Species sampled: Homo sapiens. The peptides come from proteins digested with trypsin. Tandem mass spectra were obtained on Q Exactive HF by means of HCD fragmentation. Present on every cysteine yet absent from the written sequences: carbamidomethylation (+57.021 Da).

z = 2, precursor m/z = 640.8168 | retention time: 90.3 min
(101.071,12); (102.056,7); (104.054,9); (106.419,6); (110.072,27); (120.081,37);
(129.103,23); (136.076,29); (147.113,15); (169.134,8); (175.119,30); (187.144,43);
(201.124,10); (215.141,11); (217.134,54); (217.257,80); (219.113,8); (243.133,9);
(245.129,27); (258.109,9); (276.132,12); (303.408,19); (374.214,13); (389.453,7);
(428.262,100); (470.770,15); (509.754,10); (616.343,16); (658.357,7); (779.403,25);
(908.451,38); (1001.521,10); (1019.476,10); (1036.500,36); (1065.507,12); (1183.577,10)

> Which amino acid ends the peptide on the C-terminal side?
Arginine [R].

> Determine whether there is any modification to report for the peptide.
None to report.

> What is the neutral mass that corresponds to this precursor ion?
With 1.00728 as the proton mass, (m/z − 1.00728) × 2 = 1279.619 Da.

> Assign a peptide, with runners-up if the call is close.
* PFQEYLEAQR (prob. 99%)

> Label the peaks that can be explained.
101.071 imm. Q
102.056 imm. E
120.081 imm. F
136.076 imm. Y
175.119 y(1)
215.141 internal-LE-CO
217.134 a(2)
243.133 internal-LE
245.129 b(2)
258.109 internal-QE
374.214 y(3)
509.754 y(8)-H2O 2+
616.343 y(5)
779.403 y(6)
908.451 y(7)
1019.476 y(8)-NH3
1036.500 y(8)
1183.577 y(9)

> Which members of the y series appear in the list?
y1, y3, y5, y6, y7, y8 and y9.

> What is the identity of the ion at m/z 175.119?
Peak at m/z 175.119, assigned y(1): the last residue (R), charge 1+.

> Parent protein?
Vacuole membrane protein 1 (VMP1, Q96GC9), residues 337 to 346.